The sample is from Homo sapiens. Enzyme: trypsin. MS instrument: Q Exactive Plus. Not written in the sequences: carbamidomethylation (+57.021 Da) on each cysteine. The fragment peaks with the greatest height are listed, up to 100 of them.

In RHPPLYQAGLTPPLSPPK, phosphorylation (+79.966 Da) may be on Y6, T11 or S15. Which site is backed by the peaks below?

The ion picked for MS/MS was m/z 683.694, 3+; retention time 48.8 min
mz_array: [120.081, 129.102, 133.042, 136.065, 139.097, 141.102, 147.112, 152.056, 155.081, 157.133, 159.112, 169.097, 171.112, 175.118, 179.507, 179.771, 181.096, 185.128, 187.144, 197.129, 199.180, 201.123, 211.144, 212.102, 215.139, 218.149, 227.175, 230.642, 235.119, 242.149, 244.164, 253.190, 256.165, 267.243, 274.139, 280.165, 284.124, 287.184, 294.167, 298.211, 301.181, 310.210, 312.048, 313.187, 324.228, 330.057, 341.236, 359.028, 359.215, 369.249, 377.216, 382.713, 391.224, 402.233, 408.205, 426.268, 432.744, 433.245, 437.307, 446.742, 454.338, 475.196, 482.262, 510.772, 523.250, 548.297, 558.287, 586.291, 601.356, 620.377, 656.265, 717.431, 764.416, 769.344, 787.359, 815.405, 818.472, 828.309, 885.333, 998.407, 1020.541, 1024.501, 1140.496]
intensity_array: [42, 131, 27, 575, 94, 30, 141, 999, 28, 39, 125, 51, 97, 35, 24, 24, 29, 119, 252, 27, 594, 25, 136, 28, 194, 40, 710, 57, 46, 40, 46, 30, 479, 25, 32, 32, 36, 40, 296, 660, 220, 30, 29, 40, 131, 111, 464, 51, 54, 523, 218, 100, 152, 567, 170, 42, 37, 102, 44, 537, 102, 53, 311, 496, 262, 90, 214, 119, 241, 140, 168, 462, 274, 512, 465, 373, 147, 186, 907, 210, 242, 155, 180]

The modification is placed on S15, which gives RHPPLYQAGLTPPLS[+79.9663]PPK. The site that agrees with y7^2 at 408.205 and y7 at 815.405 is S15 and not T11. The ions b7^2 at 446.742, b9^2 at 510.772 and y7 at 815.405 fit S15 and not Y6.

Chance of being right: 99%
Ion assignments: 147.11: y1 | 244.16: y2 | 171.11: y3^2 | 815.41: y7 | 408.21: y7^2 | 294.17: b2 | 391.22: b3 | 601.36: b5 | 301.18: b5^2 | 764.42: b6 | 382.71: b6^2 | 446.74: b7^2 | 482.26: b8^2 | 1020.54: b9 | 510.77: b9^2 | 129.10: y1-H2O | 620.38: y6-H3PO4 | 717.43: y7-H3PO4 | 359.22: y7-H3PO4^2 | 818.47: y8-H3PO4 | 242.15: internal AGL | 475.20: internal PPLS[+79.9663]